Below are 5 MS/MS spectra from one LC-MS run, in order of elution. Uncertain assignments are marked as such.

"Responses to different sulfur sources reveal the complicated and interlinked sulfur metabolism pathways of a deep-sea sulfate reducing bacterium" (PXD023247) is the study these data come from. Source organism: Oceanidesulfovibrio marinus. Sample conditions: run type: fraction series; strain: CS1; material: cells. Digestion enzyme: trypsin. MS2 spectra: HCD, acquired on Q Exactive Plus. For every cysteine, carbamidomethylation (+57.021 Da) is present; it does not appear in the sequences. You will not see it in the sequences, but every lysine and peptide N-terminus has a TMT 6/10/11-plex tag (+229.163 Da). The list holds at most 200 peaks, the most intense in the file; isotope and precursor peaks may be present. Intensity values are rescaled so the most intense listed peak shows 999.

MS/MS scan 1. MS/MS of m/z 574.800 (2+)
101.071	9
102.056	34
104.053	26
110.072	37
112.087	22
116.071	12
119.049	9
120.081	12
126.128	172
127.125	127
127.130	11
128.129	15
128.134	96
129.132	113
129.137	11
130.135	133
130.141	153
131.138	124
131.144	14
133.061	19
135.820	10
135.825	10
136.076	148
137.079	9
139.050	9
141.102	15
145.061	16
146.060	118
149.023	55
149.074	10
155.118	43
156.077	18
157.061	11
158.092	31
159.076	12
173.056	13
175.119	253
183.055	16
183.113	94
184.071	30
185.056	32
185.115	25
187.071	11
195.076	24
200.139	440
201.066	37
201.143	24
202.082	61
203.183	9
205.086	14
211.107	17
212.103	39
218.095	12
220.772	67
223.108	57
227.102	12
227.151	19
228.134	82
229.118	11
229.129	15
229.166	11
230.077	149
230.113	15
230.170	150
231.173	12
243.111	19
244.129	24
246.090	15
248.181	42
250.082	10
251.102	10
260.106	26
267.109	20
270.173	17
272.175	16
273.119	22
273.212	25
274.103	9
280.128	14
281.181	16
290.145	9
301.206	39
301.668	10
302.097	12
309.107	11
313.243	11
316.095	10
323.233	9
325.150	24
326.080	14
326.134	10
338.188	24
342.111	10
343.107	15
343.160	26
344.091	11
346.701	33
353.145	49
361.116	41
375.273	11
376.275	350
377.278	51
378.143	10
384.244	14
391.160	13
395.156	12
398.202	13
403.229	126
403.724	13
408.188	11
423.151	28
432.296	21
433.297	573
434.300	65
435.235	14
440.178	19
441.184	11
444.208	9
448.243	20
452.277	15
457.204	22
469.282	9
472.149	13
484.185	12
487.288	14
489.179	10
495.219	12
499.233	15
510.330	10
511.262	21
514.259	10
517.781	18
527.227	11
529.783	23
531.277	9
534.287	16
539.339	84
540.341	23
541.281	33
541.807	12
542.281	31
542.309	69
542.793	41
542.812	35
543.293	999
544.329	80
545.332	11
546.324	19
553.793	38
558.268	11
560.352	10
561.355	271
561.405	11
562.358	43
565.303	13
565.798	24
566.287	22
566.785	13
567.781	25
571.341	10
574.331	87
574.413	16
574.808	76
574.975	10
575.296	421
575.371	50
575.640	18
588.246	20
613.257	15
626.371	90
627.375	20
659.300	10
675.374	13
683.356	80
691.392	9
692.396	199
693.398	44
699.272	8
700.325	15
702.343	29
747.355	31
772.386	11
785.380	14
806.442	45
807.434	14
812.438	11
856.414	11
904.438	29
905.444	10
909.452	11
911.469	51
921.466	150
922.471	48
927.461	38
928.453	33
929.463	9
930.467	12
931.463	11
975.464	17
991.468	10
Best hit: unknown

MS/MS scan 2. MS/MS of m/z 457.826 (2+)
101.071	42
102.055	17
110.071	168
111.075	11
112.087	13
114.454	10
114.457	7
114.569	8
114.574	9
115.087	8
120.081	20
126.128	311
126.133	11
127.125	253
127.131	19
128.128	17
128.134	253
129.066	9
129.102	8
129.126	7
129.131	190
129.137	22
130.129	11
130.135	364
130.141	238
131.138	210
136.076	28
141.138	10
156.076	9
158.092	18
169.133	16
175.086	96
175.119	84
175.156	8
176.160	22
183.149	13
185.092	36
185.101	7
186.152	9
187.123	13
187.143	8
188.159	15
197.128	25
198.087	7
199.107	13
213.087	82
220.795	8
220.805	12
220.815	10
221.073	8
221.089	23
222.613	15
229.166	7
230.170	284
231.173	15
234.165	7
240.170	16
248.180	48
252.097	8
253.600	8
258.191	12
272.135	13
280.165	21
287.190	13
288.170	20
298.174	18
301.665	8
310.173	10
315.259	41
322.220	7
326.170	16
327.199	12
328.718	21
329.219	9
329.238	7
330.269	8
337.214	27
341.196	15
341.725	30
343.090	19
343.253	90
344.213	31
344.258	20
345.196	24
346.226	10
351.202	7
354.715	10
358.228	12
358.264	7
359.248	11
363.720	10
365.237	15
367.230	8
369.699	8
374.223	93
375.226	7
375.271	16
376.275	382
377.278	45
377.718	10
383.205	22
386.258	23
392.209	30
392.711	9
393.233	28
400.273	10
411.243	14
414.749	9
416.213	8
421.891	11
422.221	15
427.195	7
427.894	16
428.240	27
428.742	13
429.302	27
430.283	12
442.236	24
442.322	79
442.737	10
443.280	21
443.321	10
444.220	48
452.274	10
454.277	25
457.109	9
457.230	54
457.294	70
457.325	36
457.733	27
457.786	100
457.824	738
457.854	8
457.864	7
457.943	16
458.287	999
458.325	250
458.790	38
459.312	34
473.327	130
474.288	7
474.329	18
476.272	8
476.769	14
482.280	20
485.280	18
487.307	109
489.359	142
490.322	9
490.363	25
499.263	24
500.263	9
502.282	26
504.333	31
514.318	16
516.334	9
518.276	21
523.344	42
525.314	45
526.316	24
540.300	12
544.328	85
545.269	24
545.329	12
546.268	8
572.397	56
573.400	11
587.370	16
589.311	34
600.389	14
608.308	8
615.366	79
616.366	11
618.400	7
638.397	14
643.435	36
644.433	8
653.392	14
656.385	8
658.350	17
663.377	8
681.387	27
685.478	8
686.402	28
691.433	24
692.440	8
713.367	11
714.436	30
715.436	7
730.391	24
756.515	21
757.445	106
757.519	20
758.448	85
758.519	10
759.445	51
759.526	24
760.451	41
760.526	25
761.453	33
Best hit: unknown
A peptide near this m/z would explain some peaks: QGSLVITPGDR (3+), giving 175.119 -> y1+, 444.220 -> y4+, 502.282 -> b3+, 545.269 -> y5+, 615.366 -> b4+, 658.350 -> y6+, 714.436 -> b5+

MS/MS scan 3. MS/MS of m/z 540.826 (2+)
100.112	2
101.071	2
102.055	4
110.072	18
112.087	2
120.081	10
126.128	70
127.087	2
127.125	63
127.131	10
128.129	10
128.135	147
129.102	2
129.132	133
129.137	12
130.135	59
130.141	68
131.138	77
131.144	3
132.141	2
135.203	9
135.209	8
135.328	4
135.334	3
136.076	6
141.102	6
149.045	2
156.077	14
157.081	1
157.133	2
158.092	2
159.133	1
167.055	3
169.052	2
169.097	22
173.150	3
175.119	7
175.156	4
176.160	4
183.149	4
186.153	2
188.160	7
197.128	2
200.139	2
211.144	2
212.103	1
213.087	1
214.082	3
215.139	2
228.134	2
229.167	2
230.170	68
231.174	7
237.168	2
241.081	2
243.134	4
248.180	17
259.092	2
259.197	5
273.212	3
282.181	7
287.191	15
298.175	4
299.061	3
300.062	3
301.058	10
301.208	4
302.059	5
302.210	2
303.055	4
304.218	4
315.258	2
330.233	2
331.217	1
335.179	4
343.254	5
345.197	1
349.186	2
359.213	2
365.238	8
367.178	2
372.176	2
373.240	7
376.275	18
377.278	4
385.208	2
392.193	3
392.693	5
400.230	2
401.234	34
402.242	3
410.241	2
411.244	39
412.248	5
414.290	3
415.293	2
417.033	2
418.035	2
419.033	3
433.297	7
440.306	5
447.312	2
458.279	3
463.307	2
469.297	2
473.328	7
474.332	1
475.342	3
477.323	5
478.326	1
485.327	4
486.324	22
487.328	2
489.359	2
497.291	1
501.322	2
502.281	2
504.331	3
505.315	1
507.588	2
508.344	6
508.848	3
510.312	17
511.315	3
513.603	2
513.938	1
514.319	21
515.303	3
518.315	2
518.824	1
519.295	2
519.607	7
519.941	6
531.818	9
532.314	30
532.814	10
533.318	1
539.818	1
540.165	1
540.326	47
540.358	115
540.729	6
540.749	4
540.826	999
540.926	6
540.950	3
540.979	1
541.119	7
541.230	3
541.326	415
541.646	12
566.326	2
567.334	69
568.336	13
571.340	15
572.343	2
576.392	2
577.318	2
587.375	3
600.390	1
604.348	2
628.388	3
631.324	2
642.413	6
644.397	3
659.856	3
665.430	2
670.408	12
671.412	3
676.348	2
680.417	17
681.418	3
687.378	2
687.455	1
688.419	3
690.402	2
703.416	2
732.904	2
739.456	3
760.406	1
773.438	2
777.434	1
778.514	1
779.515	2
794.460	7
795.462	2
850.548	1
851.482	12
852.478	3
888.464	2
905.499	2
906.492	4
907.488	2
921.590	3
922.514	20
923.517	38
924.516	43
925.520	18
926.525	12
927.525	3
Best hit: no peptide assigned

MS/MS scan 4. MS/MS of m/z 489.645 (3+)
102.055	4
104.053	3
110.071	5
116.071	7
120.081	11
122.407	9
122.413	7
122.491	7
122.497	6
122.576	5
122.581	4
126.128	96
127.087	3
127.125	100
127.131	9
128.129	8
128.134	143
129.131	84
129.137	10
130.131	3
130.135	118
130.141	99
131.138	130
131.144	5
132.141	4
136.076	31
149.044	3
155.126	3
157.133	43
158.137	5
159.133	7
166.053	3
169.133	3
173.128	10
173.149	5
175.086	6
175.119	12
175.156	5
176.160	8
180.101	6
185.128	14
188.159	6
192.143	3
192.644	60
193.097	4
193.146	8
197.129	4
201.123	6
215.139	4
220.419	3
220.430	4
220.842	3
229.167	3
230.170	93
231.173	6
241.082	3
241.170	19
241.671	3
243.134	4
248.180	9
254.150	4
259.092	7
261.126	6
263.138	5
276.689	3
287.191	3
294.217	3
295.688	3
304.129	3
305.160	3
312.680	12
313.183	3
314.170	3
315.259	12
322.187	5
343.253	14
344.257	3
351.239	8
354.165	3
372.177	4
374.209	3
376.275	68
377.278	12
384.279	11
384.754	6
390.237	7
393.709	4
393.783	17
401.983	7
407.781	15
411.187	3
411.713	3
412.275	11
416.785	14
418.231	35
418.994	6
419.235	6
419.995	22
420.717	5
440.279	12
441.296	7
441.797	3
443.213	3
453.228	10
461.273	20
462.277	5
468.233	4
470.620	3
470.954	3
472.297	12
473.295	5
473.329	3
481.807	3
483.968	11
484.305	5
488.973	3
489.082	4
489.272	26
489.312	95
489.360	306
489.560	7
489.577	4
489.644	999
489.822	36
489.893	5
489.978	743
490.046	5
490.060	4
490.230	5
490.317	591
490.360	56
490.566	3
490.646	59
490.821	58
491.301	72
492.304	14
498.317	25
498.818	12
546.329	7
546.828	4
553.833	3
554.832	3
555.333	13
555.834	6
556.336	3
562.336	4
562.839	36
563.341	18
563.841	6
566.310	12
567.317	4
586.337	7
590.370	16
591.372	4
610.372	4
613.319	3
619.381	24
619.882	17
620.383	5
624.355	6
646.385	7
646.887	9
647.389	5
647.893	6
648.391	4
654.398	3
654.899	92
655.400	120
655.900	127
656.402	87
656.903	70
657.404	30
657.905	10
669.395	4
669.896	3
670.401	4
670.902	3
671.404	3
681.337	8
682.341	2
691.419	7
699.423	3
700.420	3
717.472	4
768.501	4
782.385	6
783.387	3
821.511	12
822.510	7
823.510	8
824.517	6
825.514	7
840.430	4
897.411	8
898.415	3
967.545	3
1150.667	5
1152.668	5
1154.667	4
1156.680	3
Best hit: no peptide assigned

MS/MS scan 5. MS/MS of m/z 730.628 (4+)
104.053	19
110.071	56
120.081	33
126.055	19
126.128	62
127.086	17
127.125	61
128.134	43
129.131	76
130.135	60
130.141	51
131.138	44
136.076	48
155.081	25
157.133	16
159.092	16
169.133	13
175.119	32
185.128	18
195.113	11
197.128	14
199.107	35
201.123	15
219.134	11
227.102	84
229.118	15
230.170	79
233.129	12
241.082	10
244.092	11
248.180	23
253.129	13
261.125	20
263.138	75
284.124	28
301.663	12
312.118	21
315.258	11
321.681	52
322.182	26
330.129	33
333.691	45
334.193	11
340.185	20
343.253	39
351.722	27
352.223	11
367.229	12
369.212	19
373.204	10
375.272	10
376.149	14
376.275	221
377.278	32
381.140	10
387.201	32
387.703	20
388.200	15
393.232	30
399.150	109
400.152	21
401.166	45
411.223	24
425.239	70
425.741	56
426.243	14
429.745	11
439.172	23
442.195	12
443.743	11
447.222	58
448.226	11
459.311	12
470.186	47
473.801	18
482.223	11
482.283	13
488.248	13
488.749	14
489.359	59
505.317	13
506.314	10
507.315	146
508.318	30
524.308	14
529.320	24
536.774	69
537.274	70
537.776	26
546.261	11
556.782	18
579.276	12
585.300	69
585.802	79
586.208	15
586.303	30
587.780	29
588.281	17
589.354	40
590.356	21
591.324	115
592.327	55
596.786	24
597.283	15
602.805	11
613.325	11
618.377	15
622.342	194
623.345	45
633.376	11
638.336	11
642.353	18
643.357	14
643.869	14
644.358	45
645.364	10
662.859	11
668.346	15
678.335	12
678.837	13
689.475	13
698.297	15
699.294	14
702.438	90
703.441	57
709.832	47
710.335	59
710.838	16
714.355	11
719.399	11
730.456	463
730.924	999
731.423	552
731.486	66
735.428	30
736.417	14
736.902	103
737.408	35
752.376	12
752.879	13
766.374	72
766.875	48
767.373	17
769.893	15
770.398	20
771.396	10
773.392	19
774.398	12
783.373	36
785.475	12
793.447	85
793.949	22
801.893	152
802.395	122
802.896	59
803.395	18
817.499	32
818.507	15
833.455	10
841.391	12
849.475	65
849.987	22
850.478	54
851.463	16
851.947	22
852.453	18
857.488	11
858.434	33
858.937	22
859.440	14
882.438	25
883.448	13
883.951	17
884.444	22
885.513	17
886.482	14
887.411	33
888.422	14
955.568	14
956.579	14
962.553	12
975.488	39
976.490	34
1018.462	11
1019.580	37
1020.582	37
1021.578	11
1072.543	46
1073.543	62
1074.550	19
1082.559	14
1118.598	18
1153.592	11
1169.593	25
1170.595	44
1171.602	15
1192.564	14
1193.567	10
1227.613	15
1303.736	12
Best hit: unknown